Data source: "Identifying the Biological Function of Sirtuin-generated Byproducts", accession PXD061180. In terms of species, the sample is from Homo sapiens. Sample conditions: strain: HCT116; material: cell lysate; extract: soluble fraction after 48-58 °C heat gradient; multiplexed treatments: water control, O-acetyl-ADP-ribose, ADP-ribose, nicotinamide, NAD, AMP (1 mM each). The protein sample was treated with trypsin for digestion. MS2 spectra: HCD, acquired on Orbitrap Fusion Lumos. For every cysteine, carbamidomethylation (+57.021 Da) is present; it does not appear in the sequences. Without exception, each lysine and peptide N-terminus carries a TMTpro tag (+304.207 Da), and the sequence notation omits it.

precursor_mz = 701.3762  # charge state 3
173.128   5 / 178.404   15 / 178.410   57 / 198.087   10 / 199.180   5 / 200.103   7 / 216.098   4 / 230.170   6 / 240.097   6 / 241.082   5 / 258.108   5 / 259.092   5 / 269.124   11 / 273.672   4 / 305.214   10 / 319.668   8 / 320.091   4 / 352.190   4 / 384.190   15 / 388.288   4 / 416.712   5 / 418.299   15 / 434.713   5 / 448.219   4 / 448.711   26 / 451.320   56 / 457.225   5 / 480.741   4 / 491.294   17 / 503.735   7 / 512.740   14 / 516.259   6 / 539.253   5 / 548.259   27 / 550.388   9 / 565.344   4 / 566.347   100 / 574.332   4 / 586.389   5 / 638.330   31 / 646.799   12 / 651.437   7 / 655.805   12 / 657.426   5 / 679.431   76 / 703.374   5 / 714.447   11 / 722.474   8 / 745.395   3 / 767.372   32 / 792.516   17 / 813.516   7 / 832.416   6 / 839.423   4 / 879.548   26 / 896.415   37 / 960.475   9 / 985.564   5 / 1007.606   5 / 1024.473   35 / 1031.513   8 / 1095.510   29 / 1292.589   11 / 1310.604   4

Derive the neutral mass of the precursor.
2101.107 Da, the result of (m/z minus 1.00728) times 3.

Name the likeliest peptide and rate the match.
1. WM[Oxidation]EEQAQSLIDK, 0.99

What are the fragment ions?
566.347 [y2], 679.431 [y3], 451.320 [y1], 896.415 [b4], 1024.473 [b5], 767.372 [b3], 638.330 [b2], 1095.510 [b6], 879.548 [y5], 792.516 [y4], 491.294 [b1], 1292.589 [b8-H2O], 198.087 [internal QS-H2O], 305.214 [intact tag], 960.475 [b5-CH4SO], 1031.513 [b6-CH4SO], 200.103 [internal QA], 240.097 [internal EQ-H2O], 832.416 [b4-CH4SO], 258.108 [internal EQ], 703.374 [b3-CH4SO], 259.092 [internal EE], 241.082 [internal EE-H2O], 1007.606 [y6], 216.098 [internal QS], 574.332 [b2-CH4SO], 1310.604 [b8]

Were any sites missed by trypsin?
Count: 0.

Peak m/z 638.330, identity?
The identity of the m/z 638.330 peak is b2: the first 2 residues (WM), charge 1+.